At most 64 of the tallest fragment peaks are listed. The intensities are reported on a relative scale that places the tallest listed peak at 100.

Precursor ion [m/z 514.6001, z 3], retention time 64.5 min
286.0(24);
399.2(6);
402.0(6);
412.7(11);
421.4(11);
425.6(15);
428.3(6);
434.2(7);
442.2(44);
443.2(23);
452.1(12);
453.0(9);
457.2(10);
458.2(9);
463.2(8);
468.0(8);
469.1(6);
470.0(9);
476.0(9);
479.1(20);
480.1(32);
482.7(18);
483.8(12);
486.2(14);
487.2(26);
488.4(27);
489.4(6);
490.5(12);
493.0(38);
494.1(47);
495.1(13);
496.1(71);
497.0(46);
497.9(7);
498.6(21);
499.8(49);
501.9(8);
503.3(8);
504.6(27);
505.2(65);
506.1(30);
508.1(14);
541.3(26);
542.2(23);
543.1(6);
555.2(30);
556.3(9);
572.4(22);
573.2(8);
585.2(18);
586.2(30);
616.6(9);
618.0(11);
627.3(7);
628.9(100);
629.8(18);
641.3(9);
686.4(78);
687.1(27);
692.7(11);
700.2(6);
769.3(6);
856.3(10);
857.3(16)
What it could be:
#1 (cam)-IDLC(cam)QHYPGIIR (0.75)
#2 anything else (0.25)
Peak labels: {"555.2": "y5", "428.3": "y7^2", "572.4": "y9^2", "628.9": "y10^2", "686.4": "y11^2", "286.0": "b2", "399.2": "b3", "687.1": "b5", "412.7": "b6^2", "494.1": "b7^2", "556.3": "y5 iso1"}

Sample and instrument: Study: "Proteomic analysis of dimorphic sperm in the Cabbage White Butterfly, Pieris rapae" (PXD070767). Material from Pieris rapae rapae was analysed. The study characterizes the sperm proteome of the Cabbage White butterfly, comparing fertilizing eupyrene sperm with anucleate apyrene sperm. Sperm morphs were separated by panning from wild-caught adult males, pooled three males per biological replicate (six per morph), and analyzed label-free with technical replicates. Recorded for this sample: health: wild-caught adult male. The protein sample was treated with trypsin for digestion. Fragment spectra were generated by CID and measured on Orbitrap Fusion Lumos. MS2 resolution: low (0.5 m/z tolerance).